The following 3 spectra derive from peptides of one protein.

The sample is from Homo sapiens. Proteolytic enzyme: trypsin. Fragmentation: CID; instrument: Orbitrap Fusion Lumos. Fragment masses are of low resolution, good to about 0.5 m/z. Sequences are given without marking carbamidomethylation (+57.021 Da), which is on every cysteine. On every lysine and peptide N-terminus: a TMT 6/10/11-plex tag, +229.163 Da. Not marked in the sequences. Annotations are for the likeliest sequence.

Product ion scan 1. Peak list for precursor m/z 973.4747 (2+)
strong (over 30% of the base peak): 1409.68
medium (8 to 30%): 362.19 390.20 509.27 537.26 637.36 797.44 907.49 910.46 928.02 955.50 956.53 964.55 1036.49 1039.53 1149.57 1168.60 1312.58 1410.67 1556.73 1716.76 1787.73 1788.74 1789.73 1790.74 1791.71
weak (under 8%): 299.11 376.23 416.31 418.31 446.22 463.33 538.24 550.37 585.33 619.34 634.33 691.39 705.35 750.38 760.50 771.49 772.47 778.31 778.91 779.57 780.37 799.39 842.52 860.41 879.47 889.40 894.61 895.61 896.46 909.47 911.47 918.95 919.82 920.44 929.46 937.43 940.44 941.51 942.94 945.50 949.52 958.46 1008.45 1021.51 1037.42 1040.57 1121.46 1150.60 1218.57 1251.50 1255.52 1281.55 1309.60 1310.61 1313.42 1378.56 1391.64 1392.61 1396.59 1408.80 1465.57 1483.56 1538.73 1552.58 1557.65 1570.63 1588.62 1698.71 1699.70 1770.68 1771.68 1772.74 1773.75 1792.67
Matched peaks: 376.23: y1, 463.33: y2, 550.37: y3, 637.36: y4, 797.44: y5, 910.46: y6, 1039.53: y7, 1168.60: y8, 1255.52: y9, 1312.58: y10, 1409.68: y11, 705.35: y11^2+, 1556.73: y12, 778.91: y12^2+, 390.20: b1, 537.26: b2, 691.39: b4, 778.31: b5, 907.49: b6, 1036.49: b7, 1149.57: b8, 1309.60: b9, 1396.59: b10, 1483.56: b11, 1570.63: b12, 446.22: y2-NH3, 780.37: y5-NH3, 1021.51: y7-H2O, 1391.64: y11-H2O, 1465.57: b11-H2O, 1552.58: b12-H2O, 362.19: a1, 509.27: a2, 750.38: a5, 879.47: a6, 964.55: parent-H2O^2+, 538.24: b2 13C, 911.47: y6 13C, 1037.42: b7 13C, 1040.57: y7 13C, 1310.61: b9 13C, 1313.42: y10 13C, 1410.67: y11 13C, 1557.65: y12 13C
Hits:
* CFPGSEEICSSSK [very high]

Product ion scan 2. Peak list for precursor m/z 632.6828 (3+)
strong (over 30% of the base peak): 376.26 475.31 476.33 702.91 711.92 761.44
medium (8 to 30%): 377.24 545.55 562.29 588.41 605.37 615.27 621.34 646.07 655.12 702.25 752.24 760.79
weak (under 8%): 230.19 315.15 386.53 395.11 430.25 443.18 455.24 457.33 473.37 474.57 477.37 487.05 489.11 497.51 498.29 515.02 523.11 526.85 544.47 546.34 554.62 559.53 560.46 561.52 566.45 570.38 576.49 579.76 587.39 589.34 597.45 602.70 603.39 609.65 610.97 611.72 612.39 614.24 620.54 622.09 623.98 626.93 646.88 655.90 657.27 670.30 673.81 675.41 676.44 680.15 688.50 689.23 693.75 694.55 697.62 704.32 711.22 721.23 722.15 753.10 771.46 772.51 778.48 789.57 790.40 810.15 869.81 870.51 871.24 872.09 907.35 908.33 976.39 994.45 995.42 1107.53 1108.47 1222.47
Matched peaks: 376.26: y1, 475.31: y2, 675.41: y4, 789.57: y5, 907.35: b5, 655.12: b9^2+, 760.79: b11^2+, 771.46: y5-H2O, 545.55: b7-H2O^2+, 646.07: b9-H2O^2+, 702.25: b10-H2O^2+, 588.41: y3 or y8^2+, 377.24: y1 13C, 476.33: y2 13C
Hits:
* CTETWSLNSLVK [very high]

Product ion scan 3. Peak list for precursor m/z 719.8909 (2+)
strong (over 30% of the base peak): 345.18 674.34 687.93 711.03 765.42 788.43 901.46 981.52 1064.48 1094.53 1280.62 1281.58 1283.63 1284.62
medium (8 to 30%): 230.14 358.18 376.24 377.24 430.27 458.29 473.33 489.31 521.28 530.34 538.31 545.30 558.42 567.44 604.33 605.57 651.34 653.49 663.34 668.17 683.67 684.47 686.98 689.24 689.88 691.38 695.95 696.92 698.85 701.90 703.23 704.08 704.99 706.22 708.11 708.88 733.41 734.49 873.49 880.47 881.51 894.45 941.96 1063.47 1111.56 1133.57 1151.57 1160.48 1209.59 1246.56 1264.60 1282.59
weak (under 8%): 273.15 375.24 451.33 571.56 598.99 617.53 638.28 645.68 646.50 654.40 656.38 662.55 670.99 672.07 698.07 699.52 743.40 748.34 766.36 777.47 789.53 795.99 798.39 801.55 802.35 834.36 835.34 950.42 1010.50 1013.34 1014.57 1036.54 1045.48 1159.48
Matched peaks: 375.24: y3, 538.31: y4, 651.34: y5, 765.42: y6, 894.45: y7, 981.52: y8, 1094.53: y9, 345.18: b1, 458.29: b2, 545.30: b3, 674.34: b4, 788.43: b5, 901.46: b6, 1064.48: b7, 1151.57: b8, 1264.60: b9, 358.18: y3-NH3, 521.28: y4-NH3, 748.34: y6-NH3, 656.38: b4-H2O, 1133.57: b8-H2O, 1246.56: b9-H2O, 430.27: a2, 646.50: a4, 873.49: a6, 1036.54: a7, 711.03: parent-H2O^2+, 766.36: y6 13C, 789.53: b5 13C
Hits:
* DISENLYSLR [very high]

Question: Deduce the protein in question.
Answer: Bifunctional 3'-5' exonuclease/ATP-dependent helicase WRN (WRN, Q14191).

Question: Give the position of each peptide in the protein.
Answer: CTETWSLNSLVK (171-182), DISENLYSLR (287-296), CFPGSEEICSSSK (1374-1386).

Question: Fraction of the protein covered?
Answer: Sequence coverage: 35/1432 residues, 2%.